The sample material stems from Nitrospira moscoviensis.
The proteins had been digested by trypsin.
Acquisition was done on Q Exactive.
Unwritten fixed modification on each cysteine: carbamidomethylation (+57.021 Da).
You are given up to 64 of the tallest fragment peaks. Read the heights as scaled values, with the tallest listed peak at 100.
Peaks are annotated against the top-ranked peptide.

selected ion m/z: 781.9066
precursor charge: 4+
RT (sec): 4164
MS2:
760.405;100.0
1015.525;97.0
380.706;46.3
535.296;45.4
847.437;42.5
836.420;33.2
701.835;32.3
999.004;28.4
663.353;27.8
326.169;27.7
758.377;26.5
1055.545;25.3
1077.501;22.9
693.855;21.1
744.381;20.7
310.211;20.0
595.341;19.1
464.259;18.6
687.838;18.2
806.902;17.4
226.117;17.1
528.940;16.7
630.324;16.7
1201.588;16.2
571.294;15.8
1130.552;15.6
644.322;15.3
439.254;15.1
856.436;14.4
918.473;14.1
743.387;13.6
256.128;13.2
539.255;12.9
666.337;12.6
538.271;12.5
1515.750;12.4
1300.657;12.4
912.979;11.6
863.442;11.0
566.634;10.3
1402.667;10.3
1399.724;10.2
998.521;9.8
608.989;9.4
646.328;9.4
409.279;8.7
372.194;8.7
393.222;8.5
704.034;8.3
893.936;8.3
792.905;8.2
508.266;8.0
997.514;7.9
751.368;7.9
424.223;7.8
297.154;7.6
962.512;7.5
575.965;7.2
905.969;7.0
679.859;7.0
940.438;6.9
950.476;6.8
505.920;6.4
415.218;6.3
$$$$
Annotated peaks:
- y3, 393.222
- y4, 464.259
- y5, 535.296
- y6, 663.353
- y7, 760.405
- y7²⁺, 380.706
- y8, 847.437
- y8²⁺, 424.223
- y9, 918.473
- y10, 1015.525
- y10²⁺, 508.266
- y11, 1130.552
- y12, 1201.588
- y13, 1300.657
- y14, 1399.724
- b4, 439.254
- b15, 1515.750
- b15²⁺, 758.377
- b15³⁺, 505.920
- b16²⁺, 806.902
- b16³⁺, 538.271
- b17²⁺, 863.442
- b17³⁺, 575.965
- b18²⁺, 912.979
- b18³⁺, 608.989
- b19²⁺, 962.512
- b21²⁺, 1055.545
- b21³⁺, 704.034
- y6-NH3, 646.328
- y7-NH3, 743.387
- y7-NH3²⁺, 372.194
- y8-H2O²⁺, 415.218
- y10-H2O, 997.514
- int. PQ, 226.117
- int. PAS, 256.128
- int. PQA, 297.154
- int. PIV, 310.211
- int. PID, 326.169
- int. PIVV, 409.279
- int. PIVVAD, 595.341
- y10-H2O iso1, 998.521
Call: IPIDPAIRDGGDTGHPIVVADPASPQAAAFR
Probability: 98%
Calculated monoisotopic mass: 3123.6101 Da
Precursor mass error: -4.1 ppm
Bonds covered: 15 of 30
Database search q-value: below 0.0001
Protein match: Iron-sulfur cluster carrier protein (mrp, A0A0K2GD16)
Location: 227-257
Taxon: Nitrospira moscoviensis
Precursor neutral mass: 3123.597 Da